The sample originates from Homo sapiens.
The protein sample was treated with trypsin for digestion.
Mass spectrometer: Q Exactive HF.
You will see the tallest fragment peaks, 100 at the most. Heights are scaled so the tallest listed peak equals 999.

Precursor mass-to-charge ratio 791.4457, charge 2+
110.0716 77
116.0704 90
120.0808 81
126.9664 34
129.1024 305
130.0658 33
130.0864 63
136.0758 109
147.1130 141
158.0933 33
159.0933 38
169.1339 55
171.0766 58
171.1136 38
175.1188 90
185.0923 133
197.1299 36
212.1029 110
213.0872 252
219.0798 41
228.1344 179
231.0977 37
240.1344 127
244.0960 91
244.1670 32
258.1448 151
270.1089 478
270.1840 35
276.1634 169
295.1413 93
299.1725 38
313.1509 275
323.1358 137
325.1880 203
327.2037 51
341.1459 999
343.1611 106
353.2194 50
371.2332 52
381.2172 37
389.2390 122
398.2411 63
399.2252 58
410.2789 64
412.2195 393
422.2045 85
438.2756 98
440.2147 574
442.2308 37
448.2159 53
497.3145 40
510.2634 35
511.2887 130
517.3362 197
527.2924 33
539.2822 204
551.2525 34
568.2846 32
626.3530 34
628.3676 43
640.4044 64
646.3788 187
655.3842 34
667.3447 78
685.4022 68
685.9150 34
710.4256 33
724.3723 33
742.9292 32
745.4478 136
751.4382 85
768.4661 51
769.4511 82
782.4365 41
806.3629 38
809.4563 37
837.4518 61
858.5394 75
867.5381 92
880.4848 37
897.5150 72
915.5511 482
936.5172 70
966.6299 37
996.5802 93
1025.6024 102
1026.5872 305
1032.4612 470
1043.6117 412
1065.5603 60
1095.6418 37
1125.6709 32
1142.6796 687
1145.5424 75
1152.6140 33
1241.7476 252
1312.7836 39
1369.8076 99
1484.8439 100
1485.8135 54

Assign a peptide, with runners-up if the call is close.
* PDGAVVQGLVEKLEK, 99%

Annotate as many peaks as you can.
129.1024 [y1-H2O]; 130.0864 [y1-NH3]; 147.1130 [y1]; 171.1136 [internal AV]; 185.0923 [a2]; 213.0872 [b2]; 228.1344 [internal VQ]; 258.1448 [y2-H2O]; 270.1089 [b3]; 270.1840 [internal AVV]; 299.1725 [internal QGL]; 313.1509 [a4]; 323.1358 [b4-H2O]; 327.2037 [internal VVQ]; 341.1459 [b4]; 343.1611 [internal DGAV]; 371.2332 [y3-H2O]; 389.2390 [y3]; 398.2411 [internal AVVQ]; 399.2252 [internal GLVE]; 412.2195 [a5]; 422.2045 [b5-H2O]; 440.2147 [b5]; 511.2887 [a6]; 517.3362 [y4]; 539.2822 [b6]; 628.3676 [y5-H2O]; 646.3788 [y5]; 667.3447 [b7]; 685.4022 [y13^2]; 745.4478 [y6]; 782.4365 [precursor-H2O^2]; 809.4563 [a9]; 837.4518 [b9]; 858.5394 [y7]; 915.5511 [y8]; 936.5172 [b10]; 1025.6024 [y9-H2O]; 1026.5872 [y9-NH3]; 1043.6117 [y9]; 1065.5603 [b11]; 1142.6796 [y10]; 1241.7476 [y11]; 1312.7836 [y12]; 1369.8076 [y13]; 1484.8439 [y14]